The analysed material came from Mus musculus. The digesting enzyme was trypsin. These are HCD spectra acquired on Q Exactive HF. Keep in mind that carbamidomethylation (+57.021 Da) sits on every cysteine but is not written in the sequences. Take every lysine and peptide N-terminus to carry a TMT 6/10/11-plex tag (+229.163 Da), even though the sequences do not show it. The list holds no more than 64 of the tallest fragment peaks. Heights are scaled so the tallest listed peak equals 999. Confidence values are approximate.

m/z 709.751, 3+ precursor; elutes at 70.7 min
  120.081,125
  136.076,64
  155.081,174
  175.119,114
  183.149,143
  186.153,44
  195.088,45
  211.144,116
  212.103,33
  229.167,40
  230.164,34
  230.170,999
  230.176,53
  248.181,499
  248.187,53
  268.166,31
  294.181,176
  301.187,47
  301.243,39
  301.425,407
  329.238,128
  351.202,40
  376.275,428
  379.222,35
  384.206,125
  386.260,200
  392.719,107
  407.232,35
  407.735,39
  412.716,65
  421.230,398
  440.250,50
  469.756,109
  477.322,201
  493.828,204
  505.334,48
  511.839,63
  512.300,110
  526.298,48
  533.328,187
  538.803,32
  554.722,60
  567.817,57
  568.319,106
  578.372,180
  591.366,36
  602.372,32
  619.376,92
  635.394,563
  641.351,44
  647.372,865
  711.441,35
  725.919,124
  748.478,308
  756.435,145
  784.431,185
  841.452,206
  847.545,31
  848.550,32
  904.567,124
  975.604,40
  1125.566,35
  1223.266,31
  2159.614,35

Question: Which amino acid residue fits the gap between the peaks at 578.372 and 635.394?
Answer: A residue mass of 57.021, that of glycine (G), matches the observed gap of 57.022.

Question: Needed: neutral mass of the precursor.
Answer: Evaluating 3 × (m/z − 1.00728) gives 2126.231 Da.

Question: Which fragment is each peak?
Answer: {"tag ion": 230.170, "b4+": 647.372, "y4+": 635.394, "y1+": 376.275, "b6++": 421.230, "y5+": 748.478, "b6+": 841.452, "y2+": 477.322, "b2+": 386.260, "b3+": 533.328, "b5+": 784.431, "y3+": 578.372, "int. GP": 155.081, "a5+": 756.435, "int. PL-CO": 183.149, "b1+": 329.238, "immonium F": 120.081, "b5-NH3++": 384.206, "y7+": 904.567, "int. PL": 211.144, "b7++": 469.756, "b5++": 392.719, "a4+": 619.376, "b6-NH3++": 412.716, "b9-H2O++": 567.817, "int. PLTAG": 440.250, "b8++": 526.298, "a3+": 505.334, "int. HG": 195.088, "y8+": 975.604, "a1+": 301.243, "y6+ isotope": 848.550, "int. GPL": 268.166, "y6+": 847.545}

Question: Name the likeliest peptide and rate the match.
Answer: VGFNHGPLTAGVIGTTK [99%]

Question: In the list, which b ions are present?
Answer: b1, b2, b3, b4, b5, b6, b7 and b8.